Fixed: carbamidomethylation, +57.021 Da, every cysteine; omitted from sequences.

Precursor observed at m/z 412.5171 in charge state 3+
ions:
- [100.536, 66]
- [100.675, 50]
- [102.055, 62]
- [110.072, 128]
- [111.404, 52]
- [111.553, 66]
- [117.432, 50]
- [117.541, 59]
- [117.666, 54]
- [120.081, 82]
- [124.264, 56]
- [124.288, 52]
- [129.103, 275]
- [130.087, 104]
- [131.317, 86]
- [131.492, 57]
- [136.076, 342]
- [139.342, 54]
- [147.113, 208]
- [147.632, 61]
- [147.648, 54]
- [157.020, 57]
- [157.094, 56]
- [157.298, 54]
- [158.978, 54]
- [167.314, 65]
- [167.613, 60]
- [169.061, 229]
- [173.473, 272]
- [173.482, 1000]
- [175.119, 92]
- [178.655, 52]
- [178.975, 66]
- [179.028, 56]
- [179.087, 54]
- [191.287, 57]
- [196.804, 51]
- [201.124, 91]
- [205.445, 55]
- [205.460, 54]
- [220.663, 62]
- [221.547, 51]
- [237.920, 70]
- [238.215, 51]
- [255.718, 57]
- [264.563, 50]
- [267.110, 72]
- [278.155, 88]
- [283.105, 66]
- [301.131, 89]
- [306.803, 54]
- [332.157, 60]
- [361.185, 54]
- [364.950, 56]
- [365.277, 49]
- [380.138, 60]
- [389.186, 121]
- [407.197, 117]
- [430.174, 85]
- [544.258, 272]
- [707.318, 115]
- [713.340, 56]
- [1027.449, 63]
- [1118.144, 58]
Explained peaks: {"y1": 147.113, "y2": 278.155, "y3": 407.197, "y4": 544.258, "y5": 707.318, "y1-H2O": 129.103, "y1-NH3": 130.087, "y3-H2O": 389.186, "b2-H2O": 169.061, "b3-H2O": 283.105, "a1": 102.055, "int(YHE)": 430.174, "imm(H)": 110.072, "imm(Y)": 136.076}
Matches:
* EGNDLYHEMK: almost certain
Mods: none | Molecular formula: C52H78N14O19S | Monoisotopic mass: 1234.5288 Da | Precursor mass error: +0.5 ppm | From protein: ATP synthase subunit beta (atpD, Q72E04) | Protein's organism: Nitratidesulfovibrio vulgaris | Measured neutral mass: 1234.529 Da | Order taken from the database: E1-L5

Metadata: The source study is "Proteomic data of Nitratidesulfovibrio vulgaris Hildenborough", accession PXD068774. Source organism: Nitratidesulfovibrio vulgaris str. Hildenborough. Cell pellets freeze-thaw lysed, deoxycholate, DTT/IAA, in-solution trypsin digestion, BSA spike, C18 ziptip desalting; nanoLC C18 120-min gradient, Orbitrap Fusion positive mode, CID MS2 in ion trap, label-free. Sample conditions: strain: Hildenborough DSM 644; material: whole cell pellet; treatment: no sulfamethoxazole; dose: 0 µM; medium: hydrogen, acetate, sulfate; time: day 31, late stationary phase; extract: tryptic digest of crude extract. Enzyme: trypsin. Setup: Orbitrap Fusion, HCD.